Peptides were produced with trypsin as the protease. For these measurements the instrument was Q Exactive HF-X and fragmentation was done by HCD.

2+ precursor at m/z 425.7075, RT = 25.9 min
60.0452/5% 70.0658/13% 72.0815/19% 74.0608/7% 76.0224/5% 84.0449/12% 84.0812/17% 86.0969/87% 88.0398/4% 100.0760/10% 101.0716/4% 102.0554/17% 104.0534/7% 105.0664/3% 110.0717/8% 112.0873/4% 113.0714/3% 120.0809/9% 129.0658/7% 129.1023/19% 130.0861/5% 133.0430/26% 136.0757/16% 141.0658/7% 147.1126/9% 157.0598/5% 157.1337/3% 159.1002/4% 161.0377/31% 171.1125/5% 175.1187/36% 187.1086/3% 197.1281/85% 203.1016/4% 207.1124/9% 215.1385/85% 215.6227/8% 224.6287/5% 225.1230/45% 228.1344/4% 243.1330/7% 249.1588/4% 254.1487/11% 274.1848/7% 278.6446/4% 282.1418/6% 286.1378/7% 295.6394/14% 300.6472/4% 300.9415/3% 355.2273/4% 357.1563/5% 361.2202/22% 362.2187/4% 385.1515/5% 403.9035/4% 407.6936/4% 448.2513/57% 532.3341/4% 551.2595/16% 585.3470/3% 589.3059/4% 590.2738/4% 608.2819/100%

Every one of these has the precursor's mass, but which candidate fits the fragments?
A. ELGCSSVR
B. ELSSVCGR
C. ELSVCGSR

It's A: ELGCSSVR. b and y ions matched: 8 for A, 3 for B and 3 for C.

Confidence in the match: near certain
Annotated peaks: immonium S (60.05) | immonium V (72.08) | immonium E-H2O (84.04) | immonium L/I (86.10) | a1 (102.06) | immonium R-NH3 (112.09) | internal GC-CO (133.04) | internal GC (161.04) | internal LG (171.11) | y1 (175.12) | internal SV (187.11) | a2 (215.14) | y4-H2O^2+ (215.62) | y4^2+ (224.63) | b2-H2O (225.12) | b2 (243.13) | y2 (274.18) | b3-H2O (282.14) | y6-H2O^2+ (295.64) | y3 (361.22) | b4-H2O (385.15) | y4 (448.25) | y5 (551.26) | y6-H2O (590.27) | y6 (608.28)